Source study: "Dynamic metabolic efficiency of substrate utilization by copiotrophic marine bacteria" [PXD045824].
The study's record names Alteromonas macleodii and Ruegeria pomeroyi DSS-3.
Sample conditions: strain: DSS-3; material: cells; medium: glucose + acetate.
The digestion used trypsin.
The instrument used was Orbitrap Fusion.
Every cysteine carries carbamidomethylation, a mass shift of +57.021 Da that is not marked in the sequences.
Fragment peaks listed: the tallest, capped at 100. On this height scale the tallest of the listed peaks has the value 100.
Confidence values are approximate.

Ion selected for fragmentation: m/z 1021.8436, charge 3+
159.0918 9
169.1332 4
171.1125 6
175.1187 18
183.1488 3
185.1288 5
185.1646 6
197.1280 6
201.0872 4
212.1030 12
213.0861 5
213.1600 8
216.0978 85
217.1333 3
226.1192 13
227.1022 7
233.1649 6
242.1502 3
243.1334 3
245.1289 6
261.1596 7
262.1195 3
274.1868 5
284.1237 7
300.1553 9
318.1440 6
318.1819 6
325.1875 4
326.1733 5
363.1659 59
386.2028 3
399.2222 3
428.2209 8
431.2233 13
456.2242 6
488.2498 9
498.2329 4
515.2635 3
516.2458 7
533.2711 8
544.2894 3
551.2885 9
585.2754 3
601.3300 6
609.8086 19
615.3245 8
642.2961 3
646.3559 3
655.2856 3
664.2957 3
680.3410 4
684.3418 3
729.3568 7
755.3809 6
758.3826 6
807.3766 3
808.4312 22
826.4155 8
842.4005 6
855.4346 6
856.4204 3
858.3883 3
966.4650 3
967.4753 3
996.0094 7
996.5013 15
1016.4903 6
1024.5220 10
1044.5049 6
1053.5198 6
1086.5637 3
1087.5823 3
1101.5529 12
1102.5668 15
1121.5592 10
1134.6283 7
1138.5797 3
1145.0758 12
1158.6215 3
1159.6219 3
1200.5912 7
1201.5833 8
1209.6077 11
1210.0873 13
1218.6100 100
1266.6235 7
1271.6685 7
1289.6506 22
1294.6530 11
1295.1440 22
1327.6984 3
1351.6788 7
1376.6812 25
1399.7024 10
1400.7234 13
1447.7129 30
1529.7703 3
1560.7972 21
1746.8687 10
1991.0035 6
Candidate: TNFLGIESPNPFWLASAPPTDKEYNVR
Match probability: 99%
Elemental formula: C141H207N35O42
Theoretical neutral mass: 3062.5138 Da
Mass error: -1.6 ppm
Explained intensity: 65%
Backbone bonds with an ion: 20 of 26
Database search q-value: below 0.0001
Protein match: dihydrouracil dehydrogenase (NAD(+)) (SPO1777, Q5LSJ1)
Protein positions: 6-32
Taxon: Ruegeria pomeroyi
Precursor neutral mass: 3062.509 Da
Order taken from the database: T1-N2, P9-N10, P11-F12, P19-D21, Y24-N25
Assignments:
  1218.6100 y10
  216.0978 b2
  363.1659 b3
  1447.7129 y13
  1376.6812 y12
  1295.1440 y23²⁺+i
  808.4312 y6
  1289.6506 y11
  1560.7972 y14
  609.8086 y10²⁺
  175.1187 y1
  212.1030 int(PN)
  1145.0758 y20²⁺
  1101.5529 y19²⁺
  1294.6530 y23²⁺
  1746.8687 y15
  1121.5592 y9
  551.2885 y4
  300.1553 int(GIE)
  159.0918 imm W
  533.2711 b5
  615.3245 int(PFWLA)
  1201.5833 y10-NH3
  1200.5912 y10-H2O
  261.1596 int(FL)
  996.0094 y17²⁺
  516.2458 b5-NH3
  245.1289 int(PF)
  171.1125 int(LG)
  233.1649 int(FL-CO)
  318.1819 int(FLG)
  1044.5049 y18-NH3²⁺
  1991.0035 y17
  456.2242 int(PNPF)
  185.1288 int(LA)
  274.1868 y2
  680.3410 y5
  515.2635 b5-H2O
  243.1334 int(IE)
  217.1333 int(PF-CO)
  646.3559 b6
  262.1195 int(NF)
  544.2894 int(PFWL)